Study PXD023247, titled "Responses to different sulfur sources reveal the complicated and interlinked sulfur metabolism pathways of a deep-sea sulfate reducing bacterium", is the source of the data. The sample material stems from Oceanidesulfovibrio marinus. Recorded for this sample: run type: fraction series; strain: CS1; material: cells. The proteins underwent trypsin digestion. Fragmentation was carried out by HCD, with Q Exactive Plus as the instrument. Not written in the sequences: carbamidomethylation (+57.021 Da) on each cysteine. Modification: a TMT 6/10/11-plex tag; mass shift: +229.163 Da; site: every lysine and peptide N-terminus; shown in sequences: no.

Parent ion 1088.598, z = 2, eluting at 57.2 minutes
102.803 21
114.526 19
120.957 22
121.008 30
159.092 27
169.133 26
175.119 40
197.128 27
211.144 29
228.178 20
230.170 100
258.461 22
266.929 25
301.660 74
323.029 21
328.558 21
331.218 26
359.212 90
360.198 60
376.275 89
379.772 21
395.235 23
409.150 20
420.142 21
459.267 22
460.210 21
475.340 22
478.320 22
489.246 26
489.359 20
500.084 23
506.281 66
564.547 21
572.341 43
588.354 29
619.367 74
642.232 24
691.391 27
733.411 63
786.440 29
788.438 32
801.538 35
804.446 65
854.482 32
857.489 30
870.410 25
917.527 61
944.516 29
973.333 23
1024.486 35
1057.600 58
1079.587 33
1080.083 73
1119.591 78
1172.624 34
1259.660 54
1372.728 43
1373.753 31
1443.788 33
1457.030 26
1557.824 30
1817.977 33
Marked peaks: 175.12 (y1), 360.20 (y3), 489.25 (y4), 786.44 (y7), 857.49 (y8), 944.52 (y9), 1057.60 (y10), 1172.62 (y11), 1259.66 (y12), 1372.73 (y13), 1443.79 (y14), 1557.82 (y15), 1817.98 (y17), 359.21 (b1), 506.28 (b2), 619.37 (b3), 733.41 (b4), 804.45 (b5), 917.53 (b6), 1119.59 (b8), 331.22 (a1), 1079.59 (prec-H2O^2), 1080.08 (prec-NH3^2), 230.17 (tag ion)
Possible peptides:
  EFLNAISDISALAIENAR (99%)
Mods: only the fixed ones
Monoisotopic mass: 2175.1738 Da
Backbone bonds with an ion: 14 of 17
Source protein: GAF domain-containing protein (DQK91_11215, A0A6P1ZK94)
Protein positions: 147-164
Protein's organism: Oceanidesulfovibrio marinus
Measured neutral mass: 2175.181 Da